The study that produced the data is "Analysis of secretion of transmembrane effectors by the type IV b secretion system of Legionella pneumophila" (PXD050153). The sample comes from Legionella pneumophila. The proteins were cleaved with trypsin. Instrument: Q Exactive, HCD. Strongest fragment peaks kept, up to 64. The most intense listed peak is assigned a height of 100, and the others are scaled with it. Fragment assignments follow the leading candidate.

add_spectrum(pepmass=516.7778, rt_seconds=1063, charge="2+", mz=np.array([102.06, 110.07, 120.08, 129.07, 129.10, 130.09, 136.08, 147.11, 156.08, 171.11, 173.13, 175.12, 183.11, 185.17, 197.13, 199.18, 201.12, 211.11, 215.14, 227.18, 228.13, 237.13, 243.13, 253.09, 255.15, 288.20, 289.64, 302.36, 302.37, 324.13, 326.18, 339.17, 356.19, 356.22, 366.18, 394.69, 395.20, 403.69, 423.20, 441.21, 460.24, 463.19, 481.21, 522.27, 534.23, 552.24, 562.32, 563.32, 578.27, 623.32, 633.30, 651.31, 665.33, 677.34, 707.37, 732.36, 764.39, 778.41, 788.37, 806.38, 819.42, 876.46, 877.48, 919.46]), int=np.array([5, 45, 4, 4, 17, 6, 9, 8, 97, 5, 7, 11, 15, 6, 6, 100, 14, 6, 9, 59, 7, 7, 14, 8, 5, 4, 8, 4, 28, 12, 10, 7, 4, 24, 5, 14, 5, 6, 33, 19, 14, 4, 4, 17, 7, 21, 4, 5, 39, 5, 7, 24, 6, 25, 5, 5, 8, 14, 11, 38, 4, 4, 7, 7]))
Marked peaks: y1 = 156.08, y2 = 255.15, y3 = 326.18, y4 = 441.21, y5 = 578.27, y5(2+) = 289.64, y6 = 677.34, y6(2+) = 339.17, y7 = 806.38, y7(2+) = 403.69, y8 = 919.46, y8(2+) = 460.24, b2 = 227.18, b3 = 356.22, b6 = 707.37, b7 = 778.41, b8 = 877.48, y2-H2O = 237.13, y4-H2O = 423.20, y7-H2O = 788.37, y7-H2O(2+) = 394.69, a2 = 199.18, int(AV) = 171.11, int(LE-CO) = 215.14, int(LE) = 243.13, int(HD) = 253.09, int(HDA) = 324.13, int(EVH) = 366.18, int(EVHD) = 481.21, imm. E = 102.06, imm. H = 110.07
Sequence: LLEVHDAVH, 99%
Formula: C46H73N13O14; Theoretical neutral mass: 1031.5400 Da; Precursor mass error: +1.0 ppm; Bond coverage: 8 of 8; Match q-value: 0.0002; Measured neutral mass: 1031.541 Da